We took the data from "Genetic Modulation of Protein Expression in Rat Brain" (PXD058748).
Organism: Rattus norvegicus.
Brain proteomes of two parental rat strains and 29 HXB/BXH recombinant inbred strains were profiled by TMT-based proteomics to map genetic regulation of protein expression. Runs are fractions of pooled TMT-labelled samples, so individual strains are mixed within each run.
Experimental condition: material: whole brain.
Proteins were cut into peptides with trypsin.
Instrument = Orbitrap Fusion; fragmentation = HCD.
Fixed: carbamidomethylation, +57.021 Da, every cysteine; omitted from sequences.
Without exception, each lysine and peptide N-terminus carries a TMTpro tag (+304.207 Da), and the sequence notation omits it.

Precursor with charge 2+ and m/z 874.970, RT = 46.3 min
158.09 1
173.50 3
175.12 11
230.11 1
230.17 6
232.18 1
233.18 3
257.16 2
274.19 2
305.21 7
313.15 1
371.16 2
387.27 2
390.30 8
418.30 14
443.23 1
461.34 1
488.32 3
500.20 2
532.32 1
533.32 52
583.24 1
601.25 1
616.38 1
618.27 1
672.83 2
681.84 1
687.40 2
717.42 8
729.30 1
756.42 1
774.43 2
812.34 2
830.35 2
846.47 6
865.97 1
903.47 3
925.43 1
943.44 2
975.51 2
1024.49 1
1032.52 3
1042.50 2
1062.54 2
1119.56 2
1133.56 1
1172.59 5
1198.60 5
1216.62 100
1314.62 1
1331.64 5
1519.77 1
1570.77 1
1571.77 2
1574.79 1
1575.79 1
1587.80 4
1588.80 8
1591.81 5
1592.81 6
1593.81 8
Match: LDPGSEETQTLVR 99%
Mods: only the fixed ones
Elemental formula: C68[13C]7H126N18[15N]2O27
Calculated monoisotopic mass: 1747.9277 Da
Bonds covered: 12 of 12
Precursor neutral mass: 1747.925 Da
Residues the ladder does not order: none
Annotated peaks: 175.12 is y1; 274.19 is y2; 387.27 is y3; 488.32 is y4; 616.38 is y5; 717.42 is y6; 846.47 is y7; 975.51 is y8; 1062.54 is y9; 1119.56 is y10; 1216.62 is y11; 1331.64 is y12; 418.30 is b1; 533.32 is b2; 687.40 is b4; 774.43 is b5; 903.47 is b6; 1032.52 is b7; 1133.56 is b8; 158.09 is y1-NH3; 257.16 is y2-NH3; 1198.60 is y11-H2O; 1314.62 is y12-NH3; 756.42 is b5-H2O; 390.30 is a1; 865.97 is prec-H2O²⁺; 230.11 is int(TQ); 371.16 is int(PGSE); 500.20 is int(PGSEE); 601.25 is int(PGSEET); 305.21 is whole tag